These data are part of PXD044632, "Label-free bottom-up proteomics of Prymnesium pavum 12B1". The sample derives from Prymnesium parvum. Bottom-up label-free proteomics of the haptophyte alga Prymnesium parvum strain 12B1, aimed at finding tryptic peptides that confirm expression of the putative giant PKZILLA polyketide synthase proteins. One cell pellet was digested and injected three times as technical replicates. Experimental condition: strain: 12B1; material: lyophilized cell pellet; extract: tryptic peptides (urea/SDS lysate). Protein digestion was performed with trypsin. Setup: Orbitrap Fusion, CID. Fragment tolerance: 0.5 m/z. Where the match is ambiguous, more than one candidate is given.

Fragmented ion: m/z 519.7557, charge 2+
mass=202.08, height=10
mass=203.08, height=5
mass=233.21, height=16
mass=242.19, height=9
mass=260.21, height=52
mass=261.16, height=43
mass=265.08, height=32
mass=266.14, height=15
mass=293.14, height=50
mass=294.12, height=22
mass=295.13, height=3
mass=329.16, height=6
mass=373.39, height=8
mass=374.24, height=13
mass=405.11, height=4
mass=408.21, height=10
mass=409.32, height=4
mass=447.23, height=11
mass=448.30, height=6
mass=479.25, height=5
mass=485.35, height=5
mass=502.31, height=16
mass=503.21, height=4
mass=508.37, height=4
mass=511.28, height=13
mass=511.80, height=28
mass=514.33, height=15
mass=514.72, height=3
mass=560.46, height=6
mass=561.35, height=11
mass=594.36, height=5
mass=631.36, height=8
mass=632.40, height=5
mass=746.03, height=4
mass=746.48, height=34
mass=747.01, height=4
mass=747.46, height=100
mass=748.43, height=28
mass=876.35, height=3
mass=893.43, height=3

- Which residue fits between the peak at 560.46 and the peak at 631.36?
  The spacing comes out at 70.90. That corresponds to alanine (A), residue mass 71.04.

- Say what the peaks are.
  447.23: y4
560.46: y5
631.36: y6
746.48: y7
293.14: b2
408.21: b3
479.25: b4
265.08: a2

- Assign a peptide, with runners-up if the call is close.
  YEDALNSVK [near certain, 98%]

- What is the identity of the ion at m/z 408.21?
  What appears at m/z 408.21 is b3, namely the first 3 residues (YED), charge 1+.

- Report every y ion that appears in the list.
  y4, y5, y6 and y7.

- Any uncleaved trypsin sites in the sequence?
  There are none.

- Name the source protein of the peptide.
  Uncharacterized protein (AB1Y20_020727, A0AB34JUF9), residues 420 to 428.